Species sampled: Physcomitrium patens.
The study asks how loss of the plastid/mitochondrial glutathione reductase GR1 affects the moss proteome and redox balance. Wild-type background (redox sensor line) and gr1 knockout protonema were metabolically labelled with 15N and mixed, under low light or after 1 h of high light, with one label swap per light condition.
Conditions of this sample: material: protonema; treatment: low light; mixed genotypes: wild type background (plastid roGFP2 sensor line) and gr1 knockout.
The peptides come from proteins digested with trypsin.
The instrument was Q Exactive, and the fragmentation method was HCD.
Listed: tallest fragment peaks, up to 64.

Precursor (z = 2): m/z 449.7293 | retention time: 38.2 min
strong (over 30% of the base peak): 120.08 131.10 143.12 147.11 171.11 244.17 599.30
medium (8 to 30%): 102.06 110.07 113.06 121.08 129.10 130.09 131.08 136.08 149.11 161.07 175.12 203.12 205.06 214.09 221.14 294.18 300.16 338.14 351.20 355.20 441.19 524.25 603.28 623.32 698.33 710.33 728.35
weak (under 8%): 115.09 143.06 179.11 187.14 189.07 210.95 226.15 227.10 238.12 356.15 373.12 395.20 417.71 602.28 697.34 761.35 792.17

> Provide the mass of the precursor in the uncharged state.
Subtract 1.00728 from the m/z and multiply the result by 2: 897.444 Da.

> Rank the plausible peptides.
{"AVEPEEPK": "90%"}

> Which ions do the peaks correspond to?
y1 at 147.11, y2 at 244.17, y5 at 599.30, y6 at 728.35, b2 at 171.11, b3 at 300.16, y1-H2O at 129.10, y1-NH3 at 130.09, y2-H2O at 226.15, y3-H2O at 355.20, y6-H2O at 710.33, a2 at 143.12, internal EP at 227.10, internal EPE-H2O at 338.14, internal EPE at 356.15, immonium E at 102.06

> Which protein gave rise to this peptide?
Elongation factor Ts, mitochondrial (EFTS, A0A7I4DAG0), residues 582 to 589; it is shared, with other genes numbering 1.

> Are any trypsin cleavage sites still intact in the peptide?
None were missed.

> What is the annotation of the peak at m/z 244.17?
At m/z 244.17 the ion is y2, which denotes the last 2 residues (PK), charge 1+.

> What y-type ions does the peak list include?
y1, y2, y5 and y6.